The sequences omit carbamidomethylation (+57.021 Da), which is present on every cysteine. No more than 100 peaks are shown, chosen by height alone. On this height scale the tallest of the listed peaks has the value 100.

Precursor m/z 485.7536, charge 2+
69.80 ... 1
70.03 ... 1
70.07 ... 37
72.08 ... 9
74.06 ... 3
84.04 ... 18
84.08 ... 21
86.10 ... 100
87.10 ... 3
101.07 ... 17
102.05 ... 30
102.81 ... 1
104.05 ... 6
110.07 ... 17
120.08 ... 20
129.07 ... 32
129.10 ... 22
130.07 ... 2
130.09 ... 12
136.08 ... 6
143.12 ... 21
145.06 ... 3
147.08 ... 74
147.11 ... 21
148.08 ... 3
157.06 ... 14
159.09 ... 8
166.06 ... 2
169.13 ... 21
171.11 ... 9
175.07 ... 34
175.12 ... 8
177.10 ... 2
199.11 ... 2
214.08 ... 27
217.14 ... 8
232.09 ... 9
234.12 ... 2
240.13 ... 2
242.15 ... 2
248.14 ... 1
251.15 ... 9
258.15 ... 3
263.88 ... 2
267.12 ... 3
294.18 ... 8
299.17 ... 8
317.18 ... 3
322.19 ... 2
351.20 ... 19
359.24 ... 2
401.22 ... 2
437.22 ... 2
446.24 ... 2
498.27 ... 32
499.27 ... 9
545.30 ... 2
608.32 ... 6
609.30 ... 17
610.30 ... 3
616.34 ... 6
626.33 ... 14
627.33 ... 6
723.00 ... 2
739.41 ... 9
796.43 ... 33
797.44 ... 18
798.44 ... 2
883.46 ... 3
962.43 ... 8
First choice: SSGLQFGFK, high
PTMs: none
Chemical formula: C45H67N11O13
Calculated mass: 969.4920 Da
Precursor error: +0.7 ppm
Explained intensity: 71%
Bonds covered: 8 of 8
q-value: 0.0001
Organism: Helicobacter pylori
Order taken from the database: none
Annotation:
m/z 147.11: y1
m/z 294.18: y2
m/z 351.20: y3
m/z 498.27: y4
m/z 626.33: y5
m/z 739.41: y6
m/z 796.43: y7
m/z 883.46: y8
m/z 175.07: b2
m/z 232.09: b3
m/z 129.10: y1-H2O
m/z 130.09: y1-NH3
m/z 609.30: y5-NH3
m/z 157.06: b2-H2O
m/z 214.08: b3-H2O
m/z 147.08: a2
m/z 143.12: int. GL-CO
m/z 145.06: int. SG
m/z 171.11: int. GL
m/z 240.13: int. SGL-H2O
m/z 242.15: int. LQ
m/z 258.15: int. SGL
m/z 299.17: int. GLQ
m/z 446.24: int. GLQF
m/z 84.04: Imm-Q-NH3
m/z 84.08: Imm-K-NH3
m/z 86.10: Imm-L/I
m/z 101.07: Imm-Q
m/z 120.08: Imm-F
m/z 87.10: Imm-L/I 13C
m/z 148.08: a2 13C
m/z 499.27: y4 13C
m/z 610.30: y5-NH3 13C
m/z 627.33: y5 13C
m/z 797.44: y7 13C
m/z 798.44: y7 13C2

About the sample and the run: Recorded for this sample: organism: Helicobacter pylori. The peptides result from digestion with trypsin.